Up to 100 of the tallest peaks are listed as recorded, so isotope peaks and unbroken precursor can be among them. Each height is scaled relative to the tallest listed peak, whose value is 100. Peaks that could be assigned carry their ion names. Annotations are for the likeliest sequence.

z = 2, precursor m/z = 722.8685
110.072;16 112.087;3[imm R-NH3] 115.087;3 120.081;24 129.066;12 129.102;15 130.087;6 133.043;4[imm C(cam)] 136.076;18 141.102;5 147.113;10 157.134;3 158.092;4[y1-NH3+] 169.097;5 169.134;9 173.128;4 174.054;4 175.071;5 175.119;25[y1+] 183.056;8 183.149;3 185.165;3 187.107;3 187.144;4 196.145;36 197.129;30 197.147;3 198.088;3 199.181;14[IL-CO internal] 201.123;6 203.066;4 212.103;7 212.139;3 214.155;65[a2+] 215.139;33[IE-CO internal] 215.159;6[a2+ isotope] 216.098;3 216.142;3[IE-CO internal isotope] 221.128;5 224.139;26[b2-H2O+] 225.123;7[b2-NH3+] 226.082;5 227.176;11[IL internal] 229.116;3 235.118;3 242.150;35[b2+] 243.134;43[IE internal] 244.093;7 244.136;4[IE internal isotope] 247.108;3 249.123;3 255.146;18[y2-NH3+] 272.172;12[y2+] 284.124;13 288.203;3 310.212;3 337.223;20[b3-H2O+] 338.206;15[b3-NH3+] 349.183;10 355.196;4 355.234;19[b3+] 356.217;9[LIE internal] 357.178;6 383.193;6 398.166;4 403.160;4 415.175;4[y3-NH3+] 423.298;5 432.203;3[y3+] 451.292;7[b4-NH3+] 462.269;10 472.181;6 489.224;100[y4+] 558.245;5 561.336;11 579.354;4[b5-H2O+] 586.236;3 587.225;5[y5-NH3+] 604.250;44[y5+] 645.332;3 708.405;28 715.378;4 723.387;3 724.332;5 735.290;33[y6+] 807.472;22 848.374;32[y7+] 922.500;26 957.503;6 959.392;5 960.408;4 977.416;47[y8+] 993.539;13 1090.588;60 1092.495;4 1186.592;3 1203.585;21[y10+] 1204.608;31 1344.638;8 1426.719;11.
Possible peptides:
1. QILIELMN(+0.98)GC(+57.02)PR, almost certain
PTMs: deamidation on N8 and carbamidomethylation on C10 | Formula: C61H105N17O19S2 | Calculated mass: 1443.7214 Da | Backbone bonds with an ion: 10 of 11 | Protein: 39S ribosomal protein L28, mitochondrial (LOC118263642, A0A2H1W174) | Taxon: Spodoptera frugiperda | Measured neutral mass: 1443.722 Da

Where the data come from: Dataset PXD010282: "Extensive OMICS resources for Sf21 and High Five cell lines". Organisms in this study: Spodoptera frugiperda and Trichoplusia ni. Experimental condition: strain: Sf21; material: cells; extract: tryptic peptides, high pH reversed-phase prefractionated; method: MaxQuant Andromeda peak list, HCD FTMS. The proteins were cleaved with trypsin. Processing: isotope clusters collapsed and converted to charge 1; other peaks left as measured.